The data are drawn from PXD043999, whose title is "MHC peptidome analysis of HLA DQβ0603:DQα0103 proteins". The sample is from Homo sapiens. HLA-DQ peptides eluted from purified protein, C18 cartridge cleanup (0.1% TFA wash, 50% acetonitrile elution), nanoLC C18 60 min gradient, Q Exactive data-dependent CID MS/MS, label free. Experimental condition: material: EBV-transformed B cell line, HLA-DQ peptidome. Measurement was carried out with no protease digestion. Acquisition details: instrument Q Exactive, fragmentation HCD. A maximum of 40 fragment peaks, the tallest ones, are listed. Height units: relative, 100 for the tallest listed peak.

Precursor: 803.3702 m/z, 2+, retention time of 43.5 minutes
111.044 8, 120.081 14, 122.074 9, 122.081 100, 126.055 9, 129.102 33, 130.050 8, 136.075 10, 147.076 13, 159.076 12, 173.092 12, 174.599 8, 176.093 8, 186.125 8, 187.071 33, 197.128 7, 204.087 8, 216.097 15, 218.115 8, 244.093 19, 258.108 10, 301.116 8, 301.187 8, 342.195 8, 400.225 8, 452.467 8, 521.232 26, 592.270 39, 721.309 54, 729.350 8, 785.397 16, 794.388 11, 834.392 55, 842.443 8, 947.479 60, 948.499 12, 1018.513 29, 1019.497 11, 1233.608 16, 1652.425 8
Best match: DAGENTALLEAGRSDS
Conf.: 99%
Also possible: none
Elemental formula: C63H104N20O29
Share of listed intensity explained: 52%
Protein: E3 ubiquitin-protein ligase RNF149 (RNF149, Q8NC42)
Residues: 378-393
Taxon: Homo sapiens
Neutral mass: 1604.726 Da
Peak annotations: 521.232 = y5 | 592.270 = y6 | 721.309 = y7 | 834.392 = y8 | 947.479 = y9 | 1018.513 = y10 | 1233.608 = y12 | 187.071 = b2 | 244.093 = b3 | 159.076 = a2 | 216.097 = a3 | 173.092 = internal TA | 258.108 = internal AGE | 301.116 = internal GEN